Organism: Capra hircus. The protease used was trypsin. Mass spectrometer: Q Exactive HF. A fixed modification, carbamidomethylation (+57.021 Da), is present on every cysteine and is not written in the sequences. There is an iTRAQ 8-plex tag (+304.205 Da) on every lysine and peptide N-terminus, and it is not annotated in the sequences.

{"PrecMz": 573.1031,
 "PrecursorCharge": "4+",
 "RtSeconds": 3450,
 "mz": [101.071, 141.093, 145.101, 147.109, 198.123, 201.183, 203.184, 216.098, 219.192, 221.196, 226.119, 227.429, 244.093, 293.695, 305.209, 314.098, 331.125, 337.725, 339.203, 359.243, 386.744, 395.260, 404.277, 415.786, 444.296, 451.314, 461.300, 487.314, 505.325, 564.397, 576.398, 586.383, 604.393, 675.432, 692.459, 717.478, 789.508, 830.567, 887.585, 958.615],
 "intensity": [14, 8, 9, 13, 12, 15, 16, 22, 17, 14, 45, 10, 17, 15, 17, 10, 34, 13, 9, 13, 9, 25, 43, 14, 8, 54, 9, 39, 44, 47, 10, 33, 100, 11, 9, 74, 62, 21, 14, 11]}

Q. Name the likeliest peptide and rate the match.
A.
#1 VTVILGASQDVIPQLK (99%)

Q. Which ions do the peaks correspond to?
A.
451.31  y1
564.40  y2
692.46  y3
789.51  y4
395.26  y4^2
404.28  b1
505.33  b2
604.39  b3
717.48  b4
830.57  b5
887.59  b6
958.62  b7
675.43  y3-17
386.74  y4-17^2
487.31  b2-18
586.38  b3-18
576.40  a3
198.12  internal PQ-28
216.10  internal SQ
226.12  internal PQ
244.09  internal QD
331.13  internal SQD
339.20  internal IPQ
101.07  imm Q
305.21  whole tag

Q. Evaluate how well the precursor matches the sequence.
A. Calculated m/z 573.1055 implies an error of -4.2 ppm.

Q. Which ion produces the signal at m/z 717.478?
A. mz=717.478; ion=b4; description=the first 4 residues (VTVI), charge 1+

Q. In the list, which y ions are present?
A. y1, y2, y3 and y4.

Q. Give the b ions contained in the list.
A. b1, b2, b3, b4, b5, b6 and b7.